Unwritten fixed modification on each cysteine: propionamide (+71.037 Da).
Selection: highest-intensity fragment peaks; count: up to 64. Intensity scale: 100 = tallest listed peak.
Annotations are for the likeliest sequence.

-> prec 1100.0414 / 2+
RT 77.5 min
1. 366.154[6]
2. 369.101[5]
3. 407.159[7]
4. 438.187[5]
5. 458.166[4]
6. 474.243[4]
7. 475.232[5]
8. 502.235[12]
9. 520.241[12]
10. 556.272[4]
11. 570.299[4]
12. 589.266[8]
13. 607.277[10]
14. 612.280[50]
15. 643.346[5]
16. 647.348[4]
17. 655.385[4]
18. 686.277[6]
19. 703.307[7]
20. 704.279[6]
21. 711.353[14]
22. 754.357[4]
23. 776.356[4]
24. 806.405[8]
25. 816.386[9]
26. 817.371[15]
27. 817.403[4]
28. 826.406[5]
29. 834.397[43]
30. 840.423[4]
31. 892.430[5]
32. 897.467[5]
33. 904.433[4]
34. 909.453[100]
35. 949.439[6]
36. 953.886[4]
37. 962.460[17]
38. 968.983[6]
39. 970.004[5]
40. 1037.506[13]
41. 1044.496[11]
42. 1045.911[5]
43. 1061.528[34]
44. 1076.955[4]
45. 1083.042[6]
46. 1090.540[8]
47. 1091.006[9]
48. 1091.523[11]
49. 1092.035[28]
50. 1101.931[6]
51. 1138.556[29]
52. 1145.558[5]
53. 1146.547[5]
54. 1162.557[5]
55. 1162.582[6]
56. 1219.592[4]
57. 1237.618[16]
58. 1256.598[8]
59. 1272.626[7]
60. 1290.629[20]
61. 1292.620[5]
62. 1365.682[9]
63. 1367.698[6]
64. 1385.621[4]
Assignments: y5 612.280; y6 +V 711.353; y8 +PT 909.453; y9 +Q 1037.506; y10 +T 1138.556; y11 +V 1237.618; y12 +Q 1365.682; y15(2+) +SNL 840.423; y18(2+) +GSL 968.983; b4 407.159; b5 +L 520.241; b6 +S 607.277; b8 +NL 834.397; b9 +Q 962.460; b10 +V 1061.528; b11 +T 1162.582; b12 +Q 1290.629; y6-64 647.348; y8-17 892.430; b5-18 502.235; b6-18 589.266; b7-18 703.307; b7-17 704.279; b8-18 816.386; b8-17 817.371; b10-17 1044.496; b11-17 1145.558; b12-18 1272.626; a8 806.405; parent-17(2+) 1091.523
Call: DFGSLSNLQVTQPTVGM(+15.99)NFK
Estimated probability: 99%
Modified residues: oxidation on M17; Error: +0.2 ppm; Bond coverage: 11 of 19; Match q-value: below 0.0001; Source protein: Small ribosomal subunit protein eS17 (RPS17, P08708); Protein positions: 110-129; Observed mass: 2198.068 Da; Order not fixed by the main ion series: D1-F2, G3-S4, N7-L8, P13-T14, G16-K20

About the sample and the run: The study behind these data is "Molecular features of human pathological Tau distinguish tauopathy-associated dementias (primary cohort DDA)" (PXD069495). Organism of origin: Homo sapiens. Sample conditions: material: cerebral cortex; clinical group: chronic traumatic encephalopathy; extract: sarkosyl-insoluble fraction. The digestion used trypsin. Spectra were acquired on timsTOF Pro.